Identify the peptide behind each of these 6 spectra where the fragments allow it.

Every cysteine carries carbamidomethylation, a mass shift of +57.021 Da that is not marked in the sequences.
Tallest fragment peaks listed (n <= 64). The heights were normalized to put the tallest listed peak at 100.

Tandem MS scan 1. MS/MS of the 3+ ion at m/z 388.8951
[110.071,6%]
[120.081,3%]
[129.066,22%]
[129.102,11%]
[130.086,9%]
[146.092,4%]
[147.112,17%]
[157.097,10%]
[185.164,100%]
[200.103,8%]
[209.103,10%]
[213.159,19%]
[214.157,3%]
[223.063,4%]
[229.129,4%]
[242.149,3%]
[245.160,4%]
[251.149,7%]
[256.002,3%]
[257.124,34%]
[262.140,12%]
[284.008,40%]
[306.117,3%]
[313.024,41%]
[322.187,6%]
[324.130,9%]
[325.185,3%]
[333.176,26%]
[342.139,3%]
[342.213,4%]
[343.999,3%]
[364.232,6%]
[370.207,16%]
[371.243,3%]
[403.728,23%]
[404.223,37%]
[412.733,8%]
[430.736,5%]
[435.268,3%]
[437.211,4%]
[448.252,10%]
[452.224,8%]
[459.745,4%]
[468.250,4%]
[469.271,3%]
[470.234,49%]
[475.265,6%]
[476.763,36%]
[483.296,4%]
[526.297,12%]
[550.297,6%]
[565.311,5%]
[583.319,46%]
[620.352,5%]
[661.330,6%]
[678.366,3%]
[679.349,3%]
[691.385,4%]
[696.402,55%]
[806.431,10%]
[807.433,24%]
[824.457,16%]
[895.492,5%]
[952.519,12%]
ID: IVGAQLIHADK, very strong
Fragment annotation:
  185.164 a2
  696.402 y6
  470.234 y4
  583.319 y5
  404.223 y7-NH3^2+
  476.763 y9^2+
  257.124 GAQ internal
  333.176 y3
  807.433 y7-NH3
  403.728 y7-H2O^2+
  129.066 GA internal
  213.159 b2
  147.112 y1
  824.457 y7
  370.207 GAQL internal
  526.297 y10^2+
  262.140 y2
  952.519 y9
  129.102 y1-H2O
  448.252 y8^2+
  209.103 HA internal
  157.097 VG internal
  324.130 HAD internal
  130.086 y1-NH3
  412.733 y7^2+
  452.224 y4-H2O
  200.103 AQ internal
  251.149 IH internal
  110.071 immonium H
  364.232 LIH internal
  322.187 IHA internal
  895.492 y8
  565.311 y5-H2O
  468.250 y9-NH3^2+
  437.211 IHAD internal
  242.149 QL internal
  435.268 LIHA internal
  469.271 b5

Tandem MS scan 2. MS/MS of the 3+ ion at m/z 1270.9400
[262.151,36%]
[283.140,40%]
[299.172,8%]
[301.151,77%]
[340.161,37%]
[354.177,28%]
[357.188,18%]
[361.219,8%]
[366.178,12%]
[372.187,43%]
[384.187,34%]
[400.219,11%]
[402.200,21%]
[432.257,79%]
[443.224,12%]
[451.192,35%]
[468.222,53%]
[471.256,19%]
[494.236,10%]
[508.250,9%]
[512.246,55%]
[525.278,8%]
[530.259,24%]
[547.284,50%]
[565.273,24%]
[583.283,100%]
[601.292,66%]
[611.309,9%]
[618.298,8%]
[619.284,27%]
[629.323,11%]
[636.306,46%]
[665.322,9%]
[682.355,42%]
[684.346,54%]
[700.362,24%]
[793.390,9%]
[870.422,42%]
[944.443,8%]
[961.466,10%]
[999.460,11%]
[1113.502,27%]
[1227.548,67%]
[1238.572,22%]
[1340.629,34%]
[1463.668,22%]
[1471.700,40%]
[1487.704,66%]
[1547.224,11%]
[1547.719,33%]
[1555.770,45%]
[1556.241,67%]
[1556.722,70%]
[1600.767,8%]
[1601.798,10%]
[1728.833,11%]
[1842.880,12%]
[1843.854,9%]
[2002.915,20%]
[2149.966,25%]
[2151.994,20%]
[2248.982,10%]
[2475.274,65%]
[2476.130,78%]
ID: SAAATQAVPAPNQQPEVFCN[+0.9840]QIFINNEWHDAVSR, weak; else SAAATQAVPAPNQQPEVFCNQIFINNEWHDAVSR isolated at M+1, very weak; else SAAATQAVPAPNQQPEVFCNQ[+0.9840]IFINNEWHDAVSR, very weak
Fragment annotation (first sequence):
  583.283 b7-H2O
  432.257 y4
  2476.130 y20
  301.151 b4
  1556.241 y26^2+
  1227.548 y10
  1487.704 y12
  601.292 b7
  512.246 b6-H2O
  684.346 y6
  468.222 PNQQ internal
  547.284 y5
  636.306 PAPNQQ internal
  372.187 AATQ internal
  682.355 b8-H2O
  870.422 y7
  283.140 b4-H2O
  340.161 PNQ internal
  262.151 y2
  384.187 b5-H2O
  1340.629 y11
  1547.719 y26-NH3^2+
  354.177 QQP internal
  1113.502 y9
  700.362 b8
  565.273 PNQQP internal
  530.259 b6
  1463.668 y24-NH3^2+
  1238.572 y20^2+
  402.200 b5
  1728.833 y14
  1547.224 y26-H2O^2+
  400.219 TQAV internal
  999.460 y8
  1843.854 y15
  508.250 PAPNQ internal
  299.172 QAV internal
  1600.767 y13
  361.219 y3

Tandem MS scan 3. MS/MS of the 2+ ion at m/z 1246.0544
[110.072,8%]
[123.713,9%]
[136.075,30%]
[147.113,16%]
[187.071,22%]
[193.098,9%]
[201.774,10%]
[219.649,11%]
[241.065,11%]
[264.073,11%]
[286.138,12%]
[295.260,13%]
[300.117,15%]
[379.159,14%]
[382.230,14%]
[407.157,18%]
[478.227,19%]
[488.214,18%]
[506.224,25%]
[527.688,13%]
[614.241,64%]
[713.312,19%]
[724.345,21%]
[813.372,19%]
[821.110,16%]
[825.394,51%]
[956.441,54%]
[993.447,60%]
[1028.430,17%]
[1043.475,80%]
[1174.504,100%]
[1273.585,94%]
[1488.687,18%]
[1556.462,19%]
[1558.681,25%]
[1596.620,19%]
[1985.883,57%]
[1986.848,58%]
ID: VGYGEPSDQADVVMSMTTDDFVK, strong
Fragment annotation:
  1174.504 y10
  1273.585 y11
  1043.475 y9
  614.241 PSDQAD internal
  993.447 y18^2+
  1985.883 y18
  956.441 y8
  825.394 y7
  136.075 immonium Y
  506.224 b5
  187.071 GE internal
  724.345 y6
  478.227 a5
  407.157 GYGE internal
  488.214 b5-H2O
  147.113 y1
  300.117 PSD internal
  286.138 ADV internal

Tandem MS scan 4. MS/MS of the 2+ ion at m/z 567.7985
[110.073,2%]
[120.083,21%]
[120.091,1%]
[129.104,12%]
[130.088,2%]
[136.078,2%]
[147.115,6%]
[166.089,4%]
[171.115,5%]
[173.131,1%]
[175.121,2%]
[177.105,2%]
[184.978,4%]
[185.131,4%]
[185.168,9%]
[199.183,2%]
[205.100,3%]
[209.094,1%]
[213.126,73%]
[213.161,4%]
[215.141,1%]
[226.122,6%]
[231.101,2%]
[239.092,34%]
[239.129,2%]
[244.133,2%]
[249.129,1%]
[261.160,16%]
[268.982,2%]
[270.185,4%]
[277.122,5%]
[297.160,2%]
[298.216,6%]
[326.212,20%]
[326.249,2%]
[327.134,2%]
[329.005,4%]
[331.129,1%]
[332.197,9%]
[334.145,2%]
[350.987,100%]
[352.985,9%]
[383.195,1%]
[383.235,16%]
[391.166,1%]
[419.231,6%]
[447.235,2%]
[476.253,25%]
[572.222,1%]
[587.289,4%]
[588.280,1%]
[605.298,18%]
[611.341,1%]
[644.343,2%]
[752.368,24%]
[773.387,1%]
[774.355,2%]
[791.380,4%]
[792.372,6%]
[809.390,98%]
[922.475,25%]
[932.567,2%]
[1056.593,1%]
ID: [+42.0106]-AVLGFEGSANK, very strong
Fragment annotation:
  809.390 y8
  213.126 b2
  922.475 y9
  476.253 y5
  752.368 y7
  120.083 immonium F
  326.212 b3
  605.298 y6
  261.160 y2
  383.235 b4
  129.104 y1-H2O
  185.168 VL-CO internal
  332.197 y3
  298.216 a3
  147.115 y1
  419.231 y4
  277.122 FE internal
  171.115 LG internal
  791.380 y8-H2O
  587.289 y6-H2O
  270.185 VLG internal
  213.161 VL internal
  185.131 a2
  205.100 GF internal
  244.133 y2-NH3
  177.105 GF-CO internal
  334.145 GFE internal
  130.088 y1-NH3
  249.129 FE-CO internal
  391.166 GFEG internal

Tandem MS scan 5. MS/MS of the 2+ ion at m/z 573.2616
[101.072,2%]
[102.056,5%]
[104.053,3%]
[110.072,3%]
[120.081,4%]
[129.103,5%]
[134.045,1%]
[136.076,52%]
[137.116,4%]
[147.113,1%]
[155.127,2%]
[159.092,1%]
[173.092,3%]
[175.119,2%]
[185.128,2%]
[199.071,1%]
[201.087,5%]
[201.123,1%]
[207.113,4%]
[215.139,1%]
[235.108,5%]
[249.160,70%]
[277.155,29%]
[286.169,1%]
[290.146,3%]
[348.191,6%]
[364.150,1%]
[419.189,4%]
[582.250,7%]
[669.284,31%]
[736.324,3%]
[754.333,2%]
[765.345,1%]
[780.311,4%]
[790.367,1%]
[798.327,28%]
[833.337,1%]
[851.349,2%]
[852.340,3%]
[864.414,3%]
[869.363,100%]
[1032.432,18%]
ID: LYAESYERD, very strong
Fragment annotation:
  869.363 y7
  249.160 a2
  136.076 immonium Y
  669.284 y5
  277.155 b2
  798.327 y6
  1032.432 y8
  582.250 y4
  348.191 b3
  235.108 YA internal
  201.087 AE internal
  102.056 immonium E
  207.113 YA-CO internal
  780.311 y6-H2O
  419.189 y3
  290.146 y2
  852.340 y7-NH3
  173.092 AE-CO internal
  851.349 y7-H2O
  134.045 y1
  364.150 YAE internal

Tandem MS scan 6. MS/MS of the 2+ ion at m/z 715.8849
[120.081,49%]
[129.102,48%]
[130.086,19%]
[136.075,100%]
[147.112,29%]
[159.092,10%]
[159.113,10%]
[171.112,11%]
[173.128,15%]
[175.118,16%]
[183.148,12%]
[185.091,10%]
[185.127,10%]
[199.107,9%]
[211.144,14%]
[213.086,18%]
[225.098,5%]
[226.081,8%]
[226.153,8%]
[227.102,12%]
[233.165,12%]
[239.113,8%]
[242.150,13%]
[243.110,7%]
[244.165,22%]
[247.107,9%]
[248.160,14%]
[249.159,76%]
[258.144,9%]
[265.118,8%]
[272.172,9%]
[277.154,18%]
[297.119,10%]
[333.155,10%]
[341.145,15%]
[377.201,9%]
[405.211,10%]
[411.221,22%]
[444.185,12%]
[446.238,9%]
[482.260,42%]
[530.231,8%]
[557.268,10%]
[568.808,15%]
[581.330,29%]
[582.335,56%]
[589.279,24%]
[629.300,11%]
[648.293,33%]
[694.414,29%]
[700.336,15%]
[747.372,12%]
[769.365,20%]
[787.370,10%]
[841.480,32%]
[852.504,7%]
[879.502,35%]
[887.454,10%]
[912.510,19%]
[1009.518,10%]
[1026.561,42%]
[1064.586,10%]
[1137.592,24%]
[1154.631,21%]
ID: YLQNAFLVAYTK, very strong
Fragment annotation:
  136.075 immonium Y
  249.159 a2
  120.081 immonium F
  129.102 y1-H2O
  1026.561 y9
  482.260 y4
  841.480 y7
  581.330 y5
  147.112 y1
  694.414 y6
  1137.592 y10-NH3
  411.221 y3
  1154.631 y10
  130.086 y1-NH3
  912.510 y8
  277.154 b2
  568.808 y10-H2O^2+
  248.160 y2
  242.150 LQ internal
  171.112 VA internal
  405.211 b3
  333.155 NAF internal
  247.107 YT-H2O internal
  446.238 NAFL internal
  265.118 YT internal
  243.110 QN internal

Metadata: Organism: Homo sapiens. The experiment used HCD for fragmentation.